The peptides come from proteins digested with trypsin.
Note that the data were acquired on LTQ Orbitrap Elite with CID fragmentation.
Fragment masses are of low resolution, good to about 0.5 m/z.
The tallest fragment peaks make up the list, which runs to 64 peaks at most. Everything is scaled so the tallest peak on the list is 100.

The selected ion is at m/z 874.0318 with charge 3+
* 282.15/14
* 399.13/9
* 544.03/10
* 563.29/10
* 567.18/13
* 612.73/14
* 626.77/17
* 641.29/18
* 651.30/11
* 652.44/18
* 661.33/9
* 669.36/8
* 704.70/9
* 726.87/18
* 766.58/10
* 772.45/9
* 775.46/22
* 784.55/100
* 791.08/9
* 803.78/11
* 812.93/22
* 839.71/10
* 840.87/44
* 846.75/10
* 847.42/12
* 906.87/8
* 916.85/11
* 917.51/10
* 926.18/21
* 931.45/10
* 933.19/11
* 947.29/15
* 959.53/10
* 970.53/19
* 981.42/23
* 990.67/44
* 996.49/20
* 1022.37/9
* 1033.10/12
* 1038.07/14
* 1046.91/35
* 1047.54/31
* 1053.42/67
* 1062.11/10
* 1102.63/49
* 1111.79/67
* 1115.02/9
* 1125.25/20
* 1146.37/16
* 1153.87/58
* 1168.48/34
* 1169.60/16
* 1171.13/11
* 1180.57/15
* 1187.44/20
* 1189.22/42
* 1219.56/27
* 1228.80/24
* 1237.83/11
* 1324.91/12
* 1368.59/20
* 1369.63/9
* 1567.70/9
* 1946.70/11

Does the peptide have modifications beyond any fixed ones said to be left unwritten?
Yes. Mods: carbamidomethylation on C7 and trioxidation on C21.

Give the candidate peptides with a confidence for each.
DKATFGC[Carbamidomethyl]HDGYSLDGPEEIEC[Trioxidation]TK (very likely)

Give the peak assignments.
[(399.13, "y3 +C[Trioxidation]TK"), (641.29, "y5 +IE"), (996.49, "y8 +PEE"), (1053.42, "y9 +G"), (1168.48, "y10 +D"), (1368.59, "y12 +SL"), (766.58, "y13++ +Y"), (1153.87, "y20++"), (1189.22, "y21++ +A"), (563.29, "b5"), (282.15, "b5++"), (626.77, "b11++"), (726.87, "b13++ +SL"), (1567.70, "b14 +D"), (784.55, "b14++"), (812.93, "b15++ +G"), (926.18, "b17++ +PE"), (990.67, "b18++ +E"), (1046.91, "b19++ +I"), (1111.79, "b20++ +E"), (1187.44, "b21++ +C[Trioxidation]"), (1237.83, "b22++ +T"), (775.46, "b14-H2O++"), (916.85, "b17-H2O++"), (981.42, "b18-H2O++"), (1038.07, "b19-H2O++"), (1102.63, "b20-H2O++ or y19++"), (1169.60, "y10 isotope"), (1369.63, "y12 isotope")]

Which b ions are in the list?
b5, b11, b13, b14, b15, b17, b18, b19, b20, b21 and b22.

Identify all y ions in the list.
y3, y5, y8, y9, y10, y12, y13, y20 and y21.

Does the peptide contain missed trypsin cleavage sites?
Missed cleavages: 1; C-terminal to K2.